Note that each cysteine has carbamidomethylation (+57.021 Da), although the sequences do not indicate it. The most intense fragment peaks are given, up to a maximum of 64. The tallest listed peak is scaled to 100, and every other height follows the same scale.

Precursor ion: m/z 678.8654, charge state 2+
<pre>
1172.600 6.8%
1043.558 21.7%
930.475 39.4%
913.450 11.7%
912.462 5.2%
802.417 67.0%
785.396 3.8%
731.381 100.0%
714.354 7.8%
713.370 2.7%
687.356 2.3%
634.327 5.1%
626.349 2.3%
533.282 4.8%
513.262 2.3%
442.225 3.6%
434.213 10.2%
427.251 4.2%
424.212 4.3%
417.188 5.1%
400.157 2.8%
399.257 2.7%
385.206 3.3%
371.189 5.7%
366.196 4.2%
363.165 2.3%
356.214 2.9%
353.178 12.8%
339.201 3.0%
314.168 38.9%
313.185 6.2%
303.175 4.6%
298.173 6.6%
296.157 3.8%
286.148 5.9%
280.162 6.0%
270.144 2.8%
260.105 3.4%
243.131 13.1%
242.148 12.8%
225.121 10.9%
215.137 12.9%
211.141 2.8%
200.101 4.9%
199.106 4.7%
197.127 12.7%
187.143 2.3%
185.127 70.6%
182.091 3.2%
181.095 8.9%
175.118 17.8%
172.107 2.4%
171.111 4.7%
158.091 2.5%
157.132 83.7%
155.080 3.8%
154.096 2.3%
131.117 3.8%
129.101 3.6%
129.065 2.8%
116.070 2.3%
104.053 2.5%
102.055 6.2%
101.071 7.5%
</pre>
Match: ALELQAPTVMQR [99%]
PTMs: none
Molecular formula: C58H101N17O18S
Error: -5.1 ppm
Intensity explained: 92%
Source protein: ATP synthase subunit alpha (atpA, Q9K4D5)
Neutral mass: 1355.716 Da
Ion assignments:
<pre>
1172.600 6.8% y10
1043.558 21.7% y9
930.475 39.4% y8
913.450 11.7% y8-NH3
912.462 5.2% y8-H2O
802.417 67.0% y7
785.396 3.8% y7-NH3
731.381 100.0% y6
714.354 7.8% y6-NH3
713.370 2.7% y6-H2O
687.356 2.3% n/a
634.327 5.1% y5
626.349 2.3% b6
533.282 4.8% y4
513.262 2.3% n/a
442.225 3.6% ELQA internal
434.213 10.2% y3
427.251 4.2% b4
424.212 4.3% n/a
417.188 5.1% y3-NH3
400.157 2.8% n/a
399.257 2.7% a4
385.206 3.3% n/a
371.189 5.7% ELQ internal
366.196 4.2% y6(2+)
363.165 2.3% n/a
356.214 2.9% LEL internal
353.178 12.8% ELQ-H2O internal
339.201 3.0% n/a
314.168 38.9% b3
313.185 6.2% LQA internal
303.175 4.6% y2
298.173 6.6% PTV internal
296.157 3.8% b3-H2O
286.148 5.9% y2-NH3
280.162 6.0% PTV-H2O internal
270.144 2.8% APT internal
260.105 3.4% MQ internal
243.131 13.1% LE internal
242.148 12.8% LQ internal
225.121 10.9% LE-H2O internal
215.137 12.9% LE-CO internal
211.141 2.8% n/a
200.101 4.9% QA internal
199.106 4.7% PT internal
197.127 12.7% n/a
187.143 2.3% n/a
185.127 70.6% b2
182.091 3.2% n/a
181.095 8.9% PT-H2O internal
175.118 17.8% y1
172.107 2.4% QA-CO internal
171.111 4.7% PT-CO internal
158.091 2.5% y1-NH3
157.132 83.7% a2
155.080 3.8% n/a
154.096 2.3% n/a
131.117 3.8% n/a
129.101 3.6% n/a
129.065 2.8% n/a
116.070 2.3% n/a
104.053 2.5% imm M
102.055 6.2% imm E
101.071 7.5% imm Q
</pre>

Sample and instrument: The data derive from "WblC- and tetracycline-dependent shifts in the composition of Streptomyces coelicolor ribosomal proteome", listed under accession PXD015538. Sample origin: Streptomyces coelicolor A3(2). Sample conditions: strain: A3(2); material: 70S ribosome fraction; genotype: wild type; treatment: untreated. The digestion used trypsin. Instrument = Q Exactive; fragmentation = HCD.